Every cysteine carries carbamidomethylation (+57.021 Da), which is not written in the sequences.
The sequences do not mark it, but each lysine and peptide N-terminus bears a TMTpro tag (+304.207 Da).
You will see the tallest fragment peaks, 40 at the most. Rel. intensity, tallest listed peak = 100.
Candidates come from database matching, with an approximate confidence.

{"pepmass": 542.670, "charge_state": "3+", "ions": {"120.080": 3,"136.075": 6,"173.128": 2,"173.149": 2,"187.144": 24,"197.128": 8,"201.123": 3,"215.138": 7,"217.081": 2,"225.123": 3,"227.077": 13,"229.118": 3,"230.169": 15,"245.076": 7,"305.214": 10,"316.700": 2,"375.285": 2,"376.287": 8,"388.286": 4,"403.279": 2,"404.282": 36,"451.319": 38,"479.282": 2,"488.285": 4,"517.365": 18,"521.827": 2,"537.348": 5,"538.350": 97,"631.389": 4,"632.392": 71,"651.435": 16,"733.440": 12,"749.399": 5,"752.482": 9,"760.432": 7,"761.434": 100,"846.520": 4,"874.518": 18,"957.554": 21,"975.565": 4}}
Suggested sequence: VLDELTLSK - secure, 99%
Modified residues: only the fixed ones
Bonds covered: 8 of 8
Stretches of unproven order: none
Peak assignments: 173.128 int(LS-CO), 187.144 int(LT-CO), 197.128 int(LT-H2O), 201.123 int(LS), 215.138 int(LT), 217.081 int(DE-CO), 229.118 int(LD), 245.076 int(DE), 305.214 cleaved tag, 376.287 a(1), 404.282 b(1), 451.319 y(1), 517.365 b(2), 538.350 y(2), 632.392 b(3), 651.435 y(3), 733.440 a(4), 752.482 y(4), 761.434 b(4), 846.520 a(5), 874.518 b(5), 957.554 b(6)-H2O, 975.565 b(6)

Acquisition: The sample is from Rattus norvegicus. Sample conditions: material: primary neurons. Digestion protease: trypsin. Note that the instrument was Orbitrap Exploris 480. The peak lists were processed by MaxQuant, which moves fragments of known charge to their 1+ m/z.